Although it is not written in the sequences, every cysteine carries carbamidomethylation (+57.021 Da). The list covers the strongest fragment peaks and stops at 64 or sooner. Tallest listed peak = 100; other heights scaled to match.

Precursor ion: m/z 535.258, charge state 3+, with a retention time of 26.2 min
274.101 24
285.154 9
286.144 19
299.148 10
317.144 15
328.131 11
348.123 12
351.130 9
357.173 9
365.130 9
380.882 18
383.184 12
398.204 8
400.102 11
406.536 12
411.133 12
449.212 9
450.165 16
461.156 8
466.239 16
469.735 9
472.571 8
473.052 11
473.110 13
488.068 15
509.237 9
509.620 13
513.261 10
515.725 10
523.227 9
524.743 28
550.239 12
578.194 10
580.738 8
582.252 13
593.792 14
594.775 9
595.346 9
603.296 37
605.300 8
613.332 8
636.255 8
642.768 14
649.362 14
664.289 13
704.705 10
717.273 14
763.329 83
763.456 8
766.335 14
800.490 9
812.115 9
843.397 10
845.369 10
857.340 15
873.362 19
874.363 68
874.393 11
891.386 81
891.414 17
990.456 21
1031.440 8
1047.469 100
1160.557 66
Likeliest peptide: TDGAVIGVQCHYQR (99%)
Modifications: only the fixed ones | Matched intensity: 47% | Bond coverage: 8 of 13 | Residues whose order the peaks leave open: T1-G3, A4-V5, Y12-R14
Fragment matches: b(3) = 274.101, int GVQ = 285.154, y(3)-NH3 = 449.212, int CHY = 461.156, y(3) = 466.239, y(8)-NH3++ = 515.725, y(4) = 603.296, y(5) = 763.329, y(6)-NH3 = 874.363, y(6) = 891.386, y(7) = 990.456, y(8) = 1047.469, y(9) = 1160.557

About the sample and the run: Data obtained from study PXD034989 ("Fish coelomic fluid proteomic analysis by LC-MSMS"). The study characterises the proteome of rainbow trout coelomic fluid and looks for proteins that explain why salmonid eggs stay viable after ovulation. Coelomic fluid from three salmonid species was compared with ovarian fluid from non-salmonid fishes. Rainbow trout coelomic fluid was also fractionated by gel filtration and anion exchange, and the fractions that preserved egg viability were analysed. Proteolytic enzyme: trypsin. MS/MS acquired on timsTOF Pro.